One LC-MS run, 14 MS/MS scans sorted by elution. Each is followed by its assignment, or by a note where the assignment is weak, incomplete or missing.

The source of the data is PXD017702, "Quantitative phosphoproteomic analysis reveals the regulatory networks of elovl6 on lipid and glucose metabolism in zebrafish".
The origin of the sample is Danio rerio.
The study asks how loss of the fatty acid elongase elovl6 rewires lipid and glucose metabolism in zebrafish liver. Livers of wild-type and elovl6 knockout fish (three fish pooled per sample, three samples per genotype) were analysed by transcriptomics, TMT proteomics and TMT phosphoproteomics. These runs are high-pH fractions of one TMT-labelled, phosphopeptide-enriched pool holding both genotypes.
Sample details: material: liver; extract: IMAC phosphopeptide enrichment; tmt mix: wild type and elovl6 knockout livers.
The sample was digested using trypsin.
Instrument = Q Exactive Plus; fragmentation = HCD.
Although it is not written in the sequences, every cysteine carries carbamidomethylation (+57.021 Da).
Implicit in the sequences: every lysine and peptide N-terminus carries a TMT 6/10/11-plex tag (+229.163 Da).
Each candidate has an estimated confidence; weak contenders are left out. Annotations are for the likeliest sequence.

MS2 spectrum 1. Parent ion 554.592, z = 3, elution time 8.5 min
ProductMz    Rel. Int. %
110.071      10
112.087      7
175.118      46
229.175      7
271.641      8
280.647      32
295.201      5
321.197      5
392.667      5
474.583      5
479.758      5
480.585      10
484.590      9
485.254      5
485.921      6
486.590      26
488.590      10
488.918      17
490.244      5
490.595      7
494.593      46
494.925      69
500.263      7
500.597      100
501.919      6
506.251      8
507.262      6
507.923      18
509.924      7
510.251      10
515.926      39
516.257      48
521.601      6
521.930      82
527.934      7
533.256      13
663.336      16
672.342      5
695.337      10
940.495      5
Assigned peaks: y1 +R (175.118), y4^2 +NRD (280.647), y4-18^2 (271.641), b4-98^2 (321.197), b10-98^2 (695.337), precursor-98^3 (521.930), precursor-64^3 (533.256), immonium R-17 (112.087)
Suggested sequence: RVSS[Phospho]M[Oxidation]TDNRDR
Match confidence: 40%
Other contenders: RVS[Phospho]SM[Oxidation]TDNRDR - 35%; RVSSM[Oxidation]T[Phospho]DNRDR - 15%
The fragments leave the site open.

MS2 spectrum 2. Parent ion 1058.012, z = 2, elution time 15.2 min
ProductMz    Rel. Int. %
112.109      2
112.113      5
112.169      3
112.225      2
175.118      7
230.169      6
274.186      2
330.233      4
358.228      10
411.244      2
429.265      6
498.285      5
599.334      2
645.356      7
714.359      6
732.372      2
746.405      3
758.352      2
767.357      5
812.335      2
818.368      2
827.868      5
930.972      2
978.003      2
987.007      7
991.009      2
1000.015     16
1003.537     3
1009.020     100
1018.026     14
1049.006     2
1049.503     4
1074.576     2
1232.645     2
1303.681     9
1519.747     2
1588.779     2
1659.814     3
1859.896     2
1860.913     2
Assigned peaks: y1 +R (175.118), y2 +V (274.186), y3 +H (411.244), y5 +PH (645.356), y6 +T (746.405), y9 +GTV (1003.537), y10 +A (1074.576), y12 +GT (1232.645), y13 +A (1303.681), y15 +TD (1519.747), b1 +Q (358.228), b2 +A (429.265), b5 +S[Phospho]TD (812.335), y16-98 (1588.779), y17-98 (1659.814), b3-98 (498.285), b4-98 (599.334), b5-98 (714.359), a1 (330.233), precursor-98^2 (1009.020), precursor-18^2 (1049.006), precursor-17^2 (1049.503), whole tag (230.169)
Suggested sequence: QAS[Phospho]TDAGTAGTVTPHHVR
Match confidence: 98%
Monoisotopic mass: 2114.0109 Da

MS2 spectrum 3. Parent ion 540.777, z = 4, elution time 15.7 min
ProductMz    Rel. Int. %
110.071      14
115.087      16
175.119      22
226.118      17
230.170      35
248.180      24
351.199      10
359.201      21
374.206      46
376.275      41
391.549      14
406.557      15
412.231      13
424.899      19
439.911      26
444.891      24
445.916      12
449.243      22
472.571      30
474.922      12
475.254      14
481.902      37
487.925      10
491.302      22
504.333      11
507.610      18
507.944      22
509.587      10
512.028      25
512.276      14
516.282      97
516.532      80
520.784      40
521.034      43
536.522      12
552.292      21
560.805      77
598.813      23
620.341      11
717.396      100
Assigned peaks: y1 +K (376.275), y2 +D (491.302), y3 +E (620.341), y4 +P (717.396), y4^2 (359.201), b7^3 (351.199), b10^3 +S[Phospho]PQ (481.902), b8-98^2 (560.805), precursor-98^4 (516.282), precursor-17^4 (536.522), whole tag (230.170), precursor-98^4 13C (516.532)
Suggested sequence: ERPPGRES[Phospho]PQPEDK
Match confidence: 90%
Monoisotopic mass: 2159.0778 Da

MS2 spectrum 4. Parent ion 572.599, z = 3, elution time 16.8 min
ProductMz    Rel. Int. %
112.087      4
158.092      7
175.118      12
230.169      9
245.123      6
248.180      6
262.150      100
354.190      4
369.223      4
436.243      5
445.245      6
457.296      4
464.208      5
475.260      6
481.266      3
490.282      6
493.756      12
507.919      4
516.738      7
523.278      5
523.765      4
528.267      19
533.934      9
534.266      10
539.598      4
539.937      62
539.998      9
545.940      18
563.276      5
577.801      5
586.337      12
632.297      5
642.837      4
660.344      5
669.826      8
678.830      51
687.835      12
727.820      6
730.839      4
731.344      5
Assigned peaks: y1 +R (175.118), y2 +S (262.150), y4 +SD (464.208), y5 +V (563.276), b2 +LN (457.296), b3 +E (586.337), b5^2 +ER (436.243), b6^2 +D (493.756), b10^2 (727.820), y1-17 (158.092), y2-17 (245.123), y6-98 (632.297), y9-98^2 (516.738), b7-98^2 (528.267), b8-98^2 (577.801), b10-98^2 (678.830), precursor-98^3 (539.937), immonium R-17 (112.087), whole tag (230.169)
Suggested sequence: LNEERDS[Phospho]VSDSR
Match confidence: 99%
Monoisotopic mass: 1714.7726 Da

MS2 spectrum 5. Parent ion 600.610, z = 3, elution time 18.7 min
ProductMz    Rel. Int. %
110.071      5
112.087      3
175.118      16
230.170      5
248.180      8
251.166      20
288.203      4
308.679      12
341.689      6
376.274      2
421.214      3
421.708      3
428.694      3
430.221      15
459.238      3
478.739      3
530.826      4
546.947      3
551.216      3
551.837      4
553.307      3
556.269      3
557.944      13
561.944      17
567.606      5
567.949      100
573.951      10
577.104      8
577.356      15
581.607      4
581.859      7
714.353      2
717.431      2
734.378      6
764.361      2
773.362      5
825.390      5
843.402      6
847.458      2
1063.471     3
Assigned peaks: y1 +R (175.118), y2 +L (288.203), y4^2 +GR (251.166), y5^2 +D (308.679), y7^2 +QD (430.221), b2 +DN (459.238), y6-17 (714.353), y7-18^2 (421.214), y7-17^2 (421.708), b6-98 (843.402), b12-98^2 (764.361), precursor-98^3 (567.949), immonium R-17 (112.087), whole tag (230.170)
Suggested sequence: DNS[Phospho]SLDQDDGRLR
Match confidence: 50%
Other contenders: DNSS[Phospho]LDQDDGRLR - 45%
The fragments leave the site open.

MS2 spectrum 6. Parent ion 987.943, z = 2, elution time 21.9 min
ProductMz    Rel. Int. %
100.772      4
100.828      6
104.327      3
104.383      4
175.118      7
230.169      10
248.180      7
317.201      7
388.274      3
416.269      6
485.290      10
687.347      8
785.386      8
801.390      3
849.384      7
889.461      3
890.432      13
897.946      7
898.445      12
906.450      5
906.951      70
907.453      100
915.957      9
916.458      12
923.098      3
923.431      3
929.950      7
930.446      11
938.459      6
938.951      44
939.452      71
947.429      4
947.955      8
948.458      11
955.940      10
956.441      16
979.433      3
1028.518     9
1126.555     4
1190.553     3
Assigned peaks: y1 +R (175.118), y8 (849.384), y11 +NLN (1190.553), b1 +S (317.201), b2 +V (416.269), y8-64 (785.386), y11-64 (1126.555), b3-98 (485.290), b5-98 (687.347), b6-98 (801.390), b8-98 (1028.518), a2 (388.274), precursor-98^2 (938.951), precursor-64^2 (955.940), precursor-17^2 (979.433), whole tag (230.169), precursor-98^2 13C (939.452), precursor-64^2 13C (956.441)
Suggested sequence: SVS[Phospho]SDNLNPGGQSM[Oxidation]TR
Match confidence: 70%
Other contenders: SVSS[Phospho]DNLNPGGQSM[Oxidation]TR - 20%
The fragments leave the site open.

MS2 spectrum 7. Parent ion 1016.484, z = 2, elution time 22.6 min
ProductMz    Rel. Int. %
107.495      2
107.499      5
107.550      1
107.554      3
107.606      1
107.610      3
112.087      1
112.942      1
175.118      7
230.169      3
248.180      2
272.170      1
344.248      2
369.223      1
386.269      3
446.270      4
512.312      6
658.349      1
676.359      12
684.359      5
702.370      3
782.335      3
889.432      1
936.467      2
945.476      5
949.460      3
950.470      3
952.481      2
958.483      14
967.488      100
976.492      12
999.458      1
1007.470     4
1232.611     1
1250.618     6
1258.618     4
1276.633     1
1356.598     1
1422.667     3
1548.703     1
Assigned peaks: y1 +R (175.118), y4 +ASI (446.270), y6 +TE (676.359), y9 +SAD (949.460), y12 +TSI (1250.618), y14 +GD (1422.667), b1 +R (386.269), b5 (782.335), b11 (1356.598), y6-18 (658.349), y12-18 (1232.611), y16-98 (1548.703), b3-98 (512.312), b5-98 (684.359), b11-98 (1258.618), precursor-98^2 (967.488), precursor-18^2 (1007.470), immonium R-17 (112.087), whole tag (230.169), y9 13C (950.470)
Suggested sequence: RGS[Phospho]GDTSISADTEASIR
Match confidence: 90%
Monoisotopic mass: 2030.9473 Da

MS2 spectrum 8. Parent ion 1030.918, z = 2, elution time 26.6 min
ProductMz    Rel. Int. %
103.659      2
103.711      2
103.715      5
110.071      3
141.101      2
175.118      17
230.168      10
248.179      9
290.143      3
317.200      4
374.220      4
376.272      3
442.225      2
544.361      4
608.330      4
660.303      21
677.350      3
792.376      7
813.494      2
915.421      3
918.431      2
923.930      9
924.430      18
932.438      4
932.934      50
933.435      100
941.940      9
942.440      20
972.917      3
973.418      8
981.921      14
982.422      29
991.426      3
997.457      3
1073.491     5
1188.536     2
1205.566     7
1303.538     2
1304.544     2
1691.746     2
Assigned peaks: y1 +R (175.118), y2 +D (290.143), y5 +PSW (660.303), b1 +S (317.200), b2 +G (374.220), b4 +PH (608.330), y10-98 (1073.491), b5-98 (677.350), b6-98 (792.376), b11-98 (1303.538), precursor-98^2 (981.921), immonium H (110.071), whole tag (230.168), precursor-98^2 13C (982.422), b11-98 13C (1304.544)
Suggested sequence: SGPHS[Phospho]DSGSLS[Phospho]PSWDR
Match confidence: 75%
Other contenders: SGPHS[Phospho]DS[Phospho]GSLSPSWDR - 10%; SGPHS[Phospho]DSGS[Phospho]LSPSWDR - 10%
The fragments leave the site open.

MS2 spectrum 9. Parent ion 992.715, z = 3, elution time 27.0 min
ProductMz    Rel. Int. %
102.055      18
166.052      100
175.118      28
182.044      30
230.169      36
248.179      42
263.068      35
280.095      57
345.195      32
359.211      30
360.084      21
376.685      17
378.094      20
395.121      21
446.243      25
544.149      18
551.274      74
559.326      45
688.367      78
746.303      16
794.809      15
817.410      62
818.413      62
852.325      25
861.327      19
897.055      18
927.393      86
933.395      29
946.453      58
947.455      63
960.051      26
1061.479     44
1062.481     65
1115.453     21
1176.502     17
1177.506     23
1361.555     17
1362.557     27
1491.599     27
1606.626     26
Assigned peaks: y1 +R (175.118), y5^2 (376.685), b1 +D (345.195), b4 +HS[Phospho]P (746.303), b10 (1362.557), y19-98^2 (1115.453), b3-98 (551.274), precursor-98^3 (960.051), immonium E (102.055), whole tag (230.169)
Suggested sequence: DHS[Phospho]PNAGPYNSMAMCS[Phospho]DEERYR
Match confidence: 55%
Other contenders: DHS[Phospho]PNAGPYNS[Phospho]MAMCSDEERYR - 30%
The fragments leave the site open.

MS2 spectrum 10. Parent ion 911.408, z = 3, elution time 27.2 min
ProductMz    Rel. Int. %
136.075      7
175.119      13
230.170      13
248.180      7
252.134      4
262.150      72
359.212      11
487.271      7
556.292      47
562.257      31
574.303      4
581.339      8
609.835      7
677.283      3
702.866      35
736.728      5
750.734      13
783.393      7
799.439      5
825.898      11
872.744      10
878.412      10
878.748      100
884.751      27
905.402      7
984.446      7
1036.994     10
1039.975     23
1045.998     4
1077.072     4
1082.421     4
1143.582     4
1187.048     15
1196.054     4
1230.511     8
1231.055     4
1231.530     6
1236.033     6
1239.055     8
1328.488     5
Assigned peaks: y1 +R (175.119), y2 +S (262.150), y5 +GQD (562.257), y6 +D (677.283), y9^2 +ALK (609.835), y11^2 +GE (702.866), y13^2 +MD (825.898), y17^2 (1039.975), b1 +E (359.212), b2 +Q (487.271), b7 (1082.421), b9 +MD (1328.488), b18^2 (1236.033), b3-98 (556.292), b7-98 (984.446), b9-98 (1230.511), b15-98^2 (1036.994), b18-98^2 (1187.048), precursor-98^3 (878.748), precursor-18^3 (905.402), whole tag (230.170)
Suggested sequence: EQS[Phospho]PSEDMDGEALKDGQDSR
Match confidence: 90%
Other contenders: EQSPS[Phospho]EDMDGEALKDGQDSR - 10%
The fragments leave the site open.
Monoisotopic mass: 2731.2050 Da

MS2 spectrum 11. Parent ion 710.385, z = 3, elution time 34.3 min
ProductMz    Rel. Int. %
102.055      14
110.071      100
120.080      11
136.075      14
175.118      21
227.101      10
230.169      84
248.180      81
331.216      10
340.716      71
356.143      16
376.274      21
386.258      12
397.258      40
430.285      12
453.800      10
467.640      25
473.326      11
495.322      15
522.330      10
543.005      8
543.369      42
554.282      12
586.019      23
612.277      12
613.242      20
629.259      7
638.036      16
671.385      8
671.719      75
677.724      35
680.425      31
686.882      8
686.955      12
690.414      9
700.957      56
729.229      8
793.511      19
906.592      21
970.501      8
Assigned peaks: y6 (729.229), y8^2 +HK (612.277), b1 +T (331.216), b2 +V (430.285), b3 +L (543.369), b4 +H (680.425), b4^2 (340.716), b5 +L (793.511), b5^2 (397.258), b6 +I (906.592), b6^2 (453.800), b7^2 +H (522.330), b8^2 +K (700.957), y1-18 (102.055), precursor-98^3 (677.724), int PE (227.101), int PEE (356.143), int HK (495.322), immonium H (110.071), whole tag (230.169)
Suggested sequence: TVLHLIHKPEESS[Phospho]T
Match confidence: 50%
Other contenders: TVLHLIHKPEES[Phospho]ST - 45%
The fragments leave the site open.

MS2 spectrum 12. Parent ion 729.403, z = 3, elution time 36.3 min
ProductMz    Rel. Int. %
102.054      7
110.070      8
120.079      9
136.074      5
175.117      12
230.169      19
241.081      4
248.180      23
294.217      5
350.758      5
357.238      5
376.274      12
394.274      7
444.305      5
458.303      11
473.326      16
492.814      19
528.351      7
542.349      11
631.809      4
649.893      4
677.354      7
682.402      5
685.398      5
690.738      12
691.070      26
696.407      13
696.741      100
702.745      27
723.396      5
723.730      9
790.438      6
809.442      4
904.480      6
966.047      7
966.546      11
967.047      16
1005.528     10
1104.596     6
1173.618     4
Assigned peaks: y1 +R (175.117), y6 (677.354), y7 +L (790.438), y8 +N (904.480), y9 +T (1005.528), y10 +V (1104.596), b1^2 +K (294.217), b2^2 +L (350.758), b3^2 +S (394.274), b4^2 +Q (458.303), y11-98 (1173.618), b5-98^2 (492.814), b6-98^2 (542.349), b8-98^2 (649.893), precursor-98^3 (696.741), precursor-18^3 (723.396), precursor-17^3 (723.730), whole tag (230.169)
Suggested sequence: KLSQS[Phospho]VTNLSNLTSR
Match confidence: 99%
Monoisotopic mass: 2185.1873 Da

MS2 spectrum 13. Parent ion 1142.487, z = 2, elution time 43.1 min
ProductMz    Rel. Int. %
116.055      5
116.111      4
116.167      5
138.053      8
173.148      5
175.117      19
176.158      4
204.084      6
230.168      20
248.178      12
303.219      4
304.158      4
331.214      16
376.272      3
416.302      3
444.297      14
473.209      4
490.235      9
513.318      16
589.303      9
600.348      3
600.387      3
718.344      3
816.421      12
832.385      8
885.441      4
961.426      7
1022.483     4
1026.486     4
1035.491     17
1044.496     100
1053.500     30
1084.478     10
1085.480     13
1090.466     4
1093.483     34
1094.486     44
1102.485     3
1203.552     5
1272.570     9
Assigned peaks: y1 +R (175.117), y2 +E (304.158), y3 +W (490.235), y4 +V (589.303), y5 +E (718.344), y6 +N (832.385), y7 +E (961.426), y8 +E (1090.466), y9 +L (1203.552), b1 +T (331.214), b2 +L (444.297), y3-17 (473.209), y10-98 (1272.570), b3-98 (513.318), b4-98 (600.348), b6-98 (816.421), a1 (303.219), a2 (416.302), precursor-98^2 (1093.483), whole tag (230.168)
Suggested sequence: TLS[Phospho]STDS[Phospho]LEENEVWER
Match confidence: 85%
Other contenders: TLSS[Phospho]TDS[Phospho]LEENEVWER - 10%
The fragments leave the site open.
Monoisotopic mass: 2282.9548 Da

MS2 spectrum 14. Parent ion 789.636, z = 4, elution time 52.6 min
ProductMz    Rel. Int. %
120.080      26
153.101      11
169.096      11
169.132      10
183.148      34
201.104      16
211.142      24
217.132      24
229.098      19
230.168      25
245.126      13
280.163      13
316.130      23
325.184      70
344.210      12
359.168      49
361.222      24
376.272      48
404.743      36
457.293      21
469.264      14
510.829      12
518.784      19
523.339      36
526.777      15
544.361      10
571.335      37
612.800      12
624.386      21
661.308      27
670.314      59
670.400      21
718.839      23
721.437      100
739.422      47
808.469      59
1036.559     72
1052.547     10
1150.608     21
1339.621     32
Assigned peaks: y1 +K (376.272), y2 +F (523.339), y3 +T (624.386), y4 +P (721.437), y4^2 (361.222), y5 +S (808.469), y5^2 (404.743), y7 +PM (1036.559), y7^2 (518.784), y8 +N (1150.608), b1 +N (344.210), b2 +I (457.293), b3 +N (571.335), b4 +V (670.400), b5-98 (739.422), b8-98 (1052.547), b11-98 (1339.621), int PL-28 (183.148), int PM-28 (201.104), int PL (211.142), int PF-28 (217.132), int PM (229.098), int PF (245.126), int PMS (316.130), int NPL (325.184), int PFN (359.168), immonium F (120.080), whole tag (230.168)
Suggested sequence: NINVS[Phospho]PTDGDDPFNPLNPMSPTFK
Match confidence: 98%
Monoisotopic mass: 3154.5088 Da